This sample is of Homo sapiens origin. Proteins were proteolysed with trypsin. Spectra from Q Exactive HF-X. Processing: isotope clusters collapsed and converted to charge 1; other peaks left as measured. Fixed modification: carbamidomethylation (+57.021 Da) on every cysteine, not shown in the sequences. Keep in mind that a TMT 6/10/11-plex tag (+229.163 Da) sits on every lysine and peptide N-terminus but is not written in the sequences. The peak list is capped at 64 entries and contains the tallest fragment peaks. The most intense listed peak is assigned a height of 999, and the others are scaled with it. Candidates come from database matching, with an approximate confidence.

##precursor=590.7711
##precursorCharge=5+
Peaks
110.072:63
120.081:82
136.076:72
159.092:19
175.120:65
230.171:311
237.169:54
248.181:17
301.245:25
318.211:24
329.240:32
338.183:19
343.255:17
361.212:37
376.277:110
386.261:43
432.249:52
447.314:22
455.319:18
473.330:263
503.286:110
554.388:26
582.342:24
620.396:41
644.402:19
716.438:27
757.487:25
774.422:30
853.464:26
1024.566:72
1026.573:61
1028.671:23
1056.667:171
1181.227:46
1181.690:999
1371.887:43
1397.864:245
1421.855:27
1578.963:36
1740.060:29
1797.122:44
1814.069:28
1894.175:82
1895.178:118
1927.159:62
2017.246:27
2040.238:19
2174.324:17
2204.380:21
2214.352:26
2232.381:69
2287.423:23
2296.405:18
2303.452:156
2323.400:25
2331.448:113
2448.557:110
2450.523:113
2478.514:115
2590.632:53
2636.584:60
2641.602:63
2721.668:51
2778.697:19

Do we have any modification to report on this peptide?
No.

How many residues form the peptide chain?
19 residues in total.

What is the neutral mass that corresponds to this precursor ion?
2948.819 Da, from (m/z − 1.00728) × 5.

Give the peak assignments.
376.277 y1 | 473.330 y2 | 237.169 y2^2 | 620.396 y3 | 1371.887 y8 | 1797.122 y12 | 1894.175 y13 | 361.212 b1 | 432.249 b2 | 503.286 b3 | 1056.667 b6 | 1578.963 b11 | 455.319 y2-H2O | 2214.352 b15-NH3 | 1028.671 a6 | 554.388 int PVK | 120.081 immonium F | 230.171 intact tag | 1895.178 y13 M+1

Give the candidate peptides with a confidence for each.
MAAPVKPPATRPKPTVFPK, 0.99

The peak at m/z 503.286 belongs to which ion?
The signal at m/z 503.286 is annotated b3: the first 3 residues (MAA), charge 1+.

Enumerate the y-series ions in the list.
y1, y2, y3, y8, y12 and y13.

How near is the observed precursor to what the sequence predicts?
Error in ppm: +0.6 (calculated m/z 590.7707).